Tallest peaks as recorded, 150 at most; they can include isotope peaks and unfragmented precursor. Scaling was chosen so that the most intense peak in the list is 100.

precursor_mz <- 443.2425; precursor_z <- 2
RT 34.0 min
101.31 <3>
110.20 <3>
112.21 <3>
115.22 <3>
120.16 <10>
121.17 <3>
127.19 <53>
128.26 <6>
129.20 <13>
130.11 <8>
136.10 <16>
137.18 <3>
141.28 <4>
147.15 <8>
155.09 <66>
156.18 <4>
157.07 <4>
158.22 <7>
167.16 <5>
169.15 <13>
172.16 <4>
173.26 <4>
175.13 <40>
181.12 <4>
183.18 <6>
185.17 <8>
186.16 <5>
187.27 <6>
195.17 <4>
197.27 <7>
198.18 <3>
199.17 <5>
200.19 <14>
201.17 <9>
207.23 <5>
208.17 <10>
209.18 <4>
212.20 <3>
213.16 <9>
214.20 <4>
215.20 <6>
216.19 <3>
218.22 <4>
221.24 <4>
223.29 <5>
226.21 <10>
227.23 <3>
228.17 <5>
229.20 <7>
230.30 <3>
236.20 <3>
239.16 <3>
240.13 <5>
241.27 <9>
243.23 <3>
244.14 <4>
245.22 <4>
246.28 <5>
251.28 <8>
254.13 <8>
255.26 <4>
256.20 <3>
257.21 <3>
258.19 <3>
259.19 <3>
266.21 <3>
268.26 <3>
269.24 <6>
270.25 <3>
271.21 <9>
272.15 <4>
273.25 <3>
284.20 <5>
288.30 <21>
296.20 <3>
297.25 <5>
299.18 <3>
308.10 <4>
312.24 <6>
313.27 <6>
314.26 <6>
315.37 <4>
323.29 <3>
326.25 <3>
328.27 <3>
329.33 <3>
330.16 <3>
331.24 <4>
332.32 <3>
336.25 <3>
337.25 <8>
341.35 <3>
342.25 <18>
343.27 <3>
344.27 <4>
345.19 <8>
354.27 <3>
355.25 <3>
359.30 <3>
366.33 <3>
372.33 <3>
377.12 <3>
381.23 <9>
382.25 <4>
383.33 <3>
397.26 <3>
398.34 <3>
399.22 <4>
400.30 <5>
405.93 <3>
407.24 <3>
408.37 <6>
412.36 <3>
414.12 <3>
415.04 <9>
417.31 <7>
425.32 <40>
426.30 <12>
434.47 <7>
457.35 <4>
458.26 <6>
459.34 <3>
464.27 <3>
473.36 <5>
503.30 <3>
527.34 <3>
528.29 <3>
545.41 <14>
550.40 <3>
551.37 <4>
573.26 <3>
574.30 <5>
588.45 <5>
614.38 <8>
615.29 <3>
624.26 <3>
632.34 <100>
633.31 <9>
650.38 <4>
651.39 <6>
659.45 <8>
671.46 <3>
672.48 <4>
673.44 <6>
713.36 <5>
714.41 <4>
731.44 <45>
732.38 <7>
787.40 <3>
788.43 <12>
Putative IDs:
* GPVSQEIR (high, 99%)
PTMs: none | Elemental formula: C37H64N12O13 | Bonds covered: 7 of 7 | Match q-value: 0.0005 | Species: Salmonella phage | Stretches of unproven order: none
Ions assigned: a2 = 127.19, b2 = 155.09, y1 = 175.13, a3 = 226.21, b3-H2O = 236.20, b3 = 254.13, y2-NH3 = 271.21, y2 = 288.30, y7++ = 415.04, y3 = 417.31, y4-H2O = 527.34, y4 = 545.41, y5-H2O = 614.38, y5 = 632.34, y5 13C = 633.31, y6 = 731.44, y6 13C = 732.38

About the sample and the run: Material from Salmonella phage SPN3US was analysed. Sample conditions: material: cells; medium: M9CA medium with glucose. Cleaved with trypsin. What were the spectra measured on? Orbitrap Fusion Lumos. Fragment tolerance: 0.5 m/z.